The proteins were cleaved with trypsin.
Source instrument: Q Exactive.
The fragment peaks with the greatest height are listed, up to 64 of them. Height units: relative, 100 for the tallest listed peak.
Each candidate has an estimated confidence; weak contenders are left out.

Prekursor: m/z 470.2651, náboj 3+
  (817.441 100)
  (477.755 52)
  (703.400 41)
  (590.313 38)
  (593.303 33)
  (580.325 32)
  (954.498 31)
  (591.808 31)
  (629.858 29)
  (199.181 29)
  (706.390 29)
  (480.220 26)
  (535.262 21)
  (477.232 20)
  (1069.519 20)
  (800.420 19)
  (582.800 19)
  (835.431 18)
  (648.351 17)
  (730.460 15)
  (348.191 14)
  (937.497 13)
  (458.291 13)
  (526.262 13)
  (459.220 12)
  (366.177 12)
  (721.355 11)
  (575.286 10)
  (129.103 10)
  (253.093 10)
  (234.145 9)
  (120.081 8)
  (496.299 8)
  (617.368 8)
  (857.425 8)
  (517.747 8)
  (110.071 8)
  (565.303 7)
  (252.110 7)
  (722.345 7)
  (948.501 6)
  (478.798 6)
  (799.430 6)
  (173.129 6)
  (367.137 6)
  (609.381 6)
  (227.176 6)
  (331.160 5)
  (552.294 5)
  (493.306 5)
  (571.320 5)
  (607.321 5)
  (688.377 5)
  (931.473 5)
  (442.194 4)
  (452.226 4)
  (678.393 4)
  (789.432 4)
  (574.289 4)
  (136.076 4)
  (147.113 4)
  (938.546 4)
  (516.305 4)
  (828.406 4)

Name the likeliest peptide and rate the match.
LILDHNLLENSK, high, 99%

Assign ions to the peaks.
* 110.071 = imm(H)
* 129.103 = y1-H2O+
* 147.113 = y1+
* 199.181 = a2+
* 227.176 = b2+
* 234.145 = y2+
* 252.110 = internal HN
* 253.093 = internal DH
* 331.160 = y3-NH3+
* 348.191 = y3+
* 366.177 = internal LDH
* 367.137 = internal DHN
* 459.220 = y4-H2O+
* 477.232 = y4+
* 477.755 = y8++
* 480.220 = internal LDHN
* 526.262 = y9-H2O++
* 535.262 = y9++
* 582.800 = y10-H2O++
* 590.313 = y5+
* 591.808 = y10++
* 648.351 = y11++
* 678.393 = a6+
* 688.377 = b6-H2O+
* 703.400 = y6+
* 706.390 = b6+
* 799.430 = y7-H2O+
* 800.420 = y7-NH3+
* 817.441 = y7+
* 954.498 = y8+
* 1069.519 = y9+

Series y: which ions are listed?
y1, y2, y3, y4, y5, y6, y7, y8, y9, y10 and y11.

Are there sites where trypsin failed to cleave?
No.

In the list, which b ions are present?
b2 and b6.